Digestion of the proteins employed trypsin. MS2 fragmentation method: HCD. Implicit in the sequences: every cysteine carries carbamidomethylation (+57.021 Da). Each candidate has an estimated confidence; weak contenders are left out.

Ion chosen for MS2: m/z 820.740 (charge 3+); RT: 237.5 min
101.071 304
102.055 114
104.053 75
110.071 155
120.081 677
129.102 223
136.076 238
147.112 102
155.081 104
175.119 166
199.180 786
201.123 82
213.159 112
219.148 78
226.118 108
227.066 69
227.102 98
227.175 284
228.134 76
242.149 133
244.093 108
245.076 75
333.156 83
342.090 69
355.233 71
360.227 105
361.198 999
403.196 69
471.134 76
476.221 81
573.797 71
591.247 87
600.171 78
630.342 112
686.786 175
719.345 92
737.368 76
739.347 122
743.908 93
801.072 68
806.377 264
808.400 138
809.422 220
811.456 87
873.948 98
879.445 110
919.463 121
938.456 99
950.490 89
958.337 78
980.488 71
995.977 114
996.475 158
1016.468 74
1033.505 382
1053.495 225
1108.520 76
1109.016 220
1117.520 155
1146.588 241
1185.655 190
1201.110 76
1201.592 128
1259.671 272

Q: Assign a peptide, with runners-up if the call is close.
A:
- LLQDDEEMNILINLSKDDWR | 0.99

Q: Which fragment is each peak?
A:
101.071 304 imm. Q
102.055 114 imm. E
104.053 75 imm. M
110.071 155 ?
120.081 677 ?
129.102 223 ?
136.076 238 ?
147.112 102 ?
155.081 104 ?
175.119 166 y1
199.180 786 a2
201.123 82 LS internal
213.159 112 ?
219.148 78 ?
226.118 108 ?
227.066 69 DE-H2O internal
227.102 98 ?
227.175 284 b2
228.134 76 NI internal
242.149 133 LQ internal
244.093 108 QD internal
245.076 75 DE internal
333.156 83 ?
342.090 69 ?
355.233 71 b3
360.227 105 ?
361.198 999 y2
403.196 69 ?
471.134 76 ?
476.221 81 y3
573.797 71 y9(2+)
591.247 87 y4
600.171 78 ?
630.342 112 y10(2+)
686.786 175 ?
719.345 92 y5
737.368 76 ?
739.347 122 ?
743.908 93 y12(2+)
801.072 68 ?
806.377 264 y6
808.400 138 ?
809.422 220 y13(2+)
811.456 87 ?
873.948 98 y14(2+)
879.445 110 ?
919.463 121 y7
938.456 99 y15(2+)
950.490 89 ?
958.337 78 ?
980.488 71 ?
995.977 114 y16(2+)
996.475 158 y16(2+) isotope
1016.468 74 y8-NH3
1033.505 382 y8
1053.495 225 y17(2+)
1108.520 76 y18-H2O(2+)
1109.016 220 y18-NH3(2+)
1117.520 155 y18(2+)
1146.588 241 y9
1185.655 190 ?
1201.110 76 ?
1201.592 128 ?
1259.671 272 y10

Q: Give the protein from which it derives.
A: Dual specificity calcium/calmodulin-dependent 3',5'-cyclic nucleotide phosphodiesterase 1C (PDE1C, Q14123), residues 308 to 327.